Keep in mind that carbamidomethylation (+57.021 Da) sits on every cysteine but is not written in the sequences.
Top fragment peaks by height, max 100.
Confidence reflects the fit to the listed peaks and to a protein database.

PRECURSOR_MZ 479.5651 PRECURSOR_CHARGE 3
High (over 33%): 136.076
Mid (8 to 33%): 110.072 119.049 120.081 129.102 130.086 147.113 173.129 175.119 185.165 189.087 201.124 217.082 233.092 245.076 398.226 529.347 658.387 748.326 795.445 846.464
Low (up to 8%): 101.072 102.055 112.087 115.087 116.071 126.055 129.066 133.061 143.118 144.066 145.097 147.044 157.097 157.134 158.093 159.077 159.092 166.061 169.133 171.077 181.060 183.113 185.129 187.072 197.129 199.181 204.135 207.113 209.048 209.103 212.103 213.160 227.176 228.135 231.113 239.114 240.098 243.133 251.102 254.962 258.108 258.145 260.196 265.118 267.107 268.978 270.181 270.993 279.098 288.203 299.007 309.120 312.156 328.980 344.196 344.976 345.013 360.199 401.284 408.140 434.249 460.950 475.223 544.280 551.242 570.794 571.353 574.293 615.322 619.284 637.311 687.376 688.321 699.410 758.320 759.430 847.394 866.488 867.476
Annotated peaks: 175.12 -> y1 +R; 288.20 -> y2 +I; 401.28 -> y3 +I; 529.35 -> y4 +Q; 658.39 -> y5 +E; 795.45 -> y6 +H; 398.23 -> y6^2; 866.49 -> y7 +A; 637.31 -> y10^2 +DEY; 279.10 -> b2 +YD; 408.14 -> b3 +E; 158.09 -> y1-NH3; 570.79 -> y9-H2O^2; 251.10 -> a2; 101.07 -> immonium Q; 102.06 -> immonium E; 110.07 -> immonium H; 112.09 -> immonium R-NH3; 136.08 -> immonium Y
Possible peptides:
- YDEYAHEQIIR (99%)
Theoretical neutral mass: 1435.6732 Da
Mass error: +0.2 ppm
Explained intensity: 40%
Bond coverage: 10 of 10
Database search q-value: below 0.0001
Precursor neutral mass: 1435.673 Da
Stretches of unproven order: none

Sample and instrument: This sample is of Glycine max origin. Sample conditions: material: leaf; setting: growth chamber, vermiculite; time: 28 days after planting. The sample was digested using trypsin. Acquired on Q Exactive HF.